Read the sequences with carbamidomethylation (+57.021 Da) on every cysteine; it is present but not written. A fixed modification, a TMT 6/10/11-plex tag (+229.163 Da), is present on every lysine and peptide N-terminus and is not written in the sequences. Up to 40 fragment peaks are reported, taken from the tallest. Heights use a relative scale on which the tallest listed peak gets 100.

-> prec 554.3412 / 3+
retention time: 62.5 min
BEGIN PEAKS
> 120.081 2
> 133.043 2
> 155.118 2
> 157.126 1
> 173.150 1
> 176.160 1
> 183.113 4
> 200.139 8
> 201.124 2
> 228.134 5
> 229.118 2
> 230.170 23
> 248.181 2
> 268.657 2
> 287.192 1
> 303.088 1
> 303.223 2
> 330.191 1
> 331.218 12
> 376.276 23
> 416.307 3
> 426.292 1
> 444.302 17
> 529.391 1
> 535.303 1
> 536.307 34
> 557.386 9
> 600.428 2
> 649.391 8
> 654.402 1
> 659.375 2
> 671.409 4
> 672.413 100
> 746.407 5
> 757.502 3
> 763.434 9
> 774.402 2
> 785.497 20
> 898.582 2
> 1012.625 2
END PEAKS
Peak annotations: 376.276 is y1+ +K; 536.307 is y2+ +C; 268.657 is y2++; 649.391 is y3+ +L; 763.434 is y4+ +N; 331.218 is b1+ +T; 444.302 is b2+ +I; 557.386 is b3+ +I; 672.413 is b4+ +D; 785.497 is b5+ +I; 898.582 is b6+ +I; 1012.625 is b7+ +N; 746.407 is y4-NH3+; 426.292 is b2-H2O+; 654.402 is b4-H2O+; 303.223 is a1+; 416.307 is a2+; 529.391 is a3+; 757.502 is a5+; 200.139 is internal IN-CO; 201.124 is internal ID-CO; 228.134 is internal IN; 229.118 is internal ID; 133.043 is imm(C(cam)); 230.170 is tag ion
Best candidate: TIIDIINLCK
Certainty: 99%
Calculated monoisotopic mass: 1659.9999 Da
Explained intensity: 91%
Bonds covered: 9 of 9
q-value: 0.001
Organism: Plasmodium falciparum

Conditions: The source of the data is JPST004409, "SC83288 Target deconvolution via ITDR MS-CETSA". The sample derives from Plasmodium falciparum. Sample details: run type: fraction series; material: live cells; treatment: SC83288 dose series and vehicle (DMSO); thermal challenge temperature: 37 °C; TMT channels: 10-point SC83288 concentration range and DMSO; fraction: 8. The digesting enzyme was trypsin. Setup: Q Exactive, HCD.